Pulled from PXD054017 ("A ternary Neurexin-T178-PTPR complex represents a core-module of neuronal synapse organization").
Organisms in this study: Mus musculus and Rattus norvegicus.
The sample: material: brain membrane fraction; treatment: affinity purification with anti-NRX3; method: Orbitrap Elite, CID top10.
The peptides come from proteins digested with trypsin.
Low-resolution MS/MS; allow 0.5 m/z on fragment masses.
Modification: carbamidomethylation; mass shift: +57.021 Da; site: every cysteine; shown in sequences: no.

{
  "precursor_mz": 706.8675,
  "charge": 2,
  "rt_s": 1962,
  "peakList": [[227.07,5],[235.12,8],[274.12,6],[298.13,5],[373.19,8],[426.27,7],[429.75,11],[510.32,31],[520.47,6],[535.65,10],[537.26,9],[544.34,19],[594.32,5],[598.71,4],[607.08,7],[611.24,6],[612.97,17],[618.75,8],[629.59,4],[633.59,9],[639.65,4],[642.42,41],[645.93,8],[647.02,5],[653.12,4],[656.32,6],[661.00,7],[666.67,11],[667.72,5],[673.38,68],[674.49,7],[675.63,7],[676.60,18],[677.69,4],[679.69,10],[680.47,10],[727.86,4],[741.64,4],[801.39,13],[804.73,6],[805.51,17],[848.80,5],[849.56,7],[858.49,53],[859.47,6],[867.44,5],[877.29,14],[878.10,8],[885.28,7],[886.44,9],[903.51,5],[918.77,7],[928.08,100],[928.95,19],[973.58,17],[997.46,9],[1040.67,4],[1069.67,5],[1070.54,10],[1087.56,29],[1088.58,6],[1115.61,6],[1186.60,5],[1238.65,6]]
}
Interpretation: T[+27.9949]PVNDGKYHVVR
Match probability: 65%
Other candidates: [+27.9949]-TPVNDGKYHVVR 25%
Observed mass: 1411.720 Da
Peaks accounted for, taking the likeliest candidate: 274.12: y2; 373.19: y3; 510.32: y4; 673.38: y5; 801.39: y6; 858.49: y7; 429.75: y7^2; 973.58: y8; 1087.56: y9; 544.34: y9^2; 1186.60: y10; 642.42: y11^2; 227.07: b2; 903.51: b8; 1238.65: b11; 656.32: y5-17; 1069.67: y9-18; 1070.54: y9-17; 633.59: y11-18^2; 537.26: b5-18; 886.44: b8-17; 298.13: a3; 674.49: y5 isotope; 859.47: y7 isotope; 1088.58: y9 isotope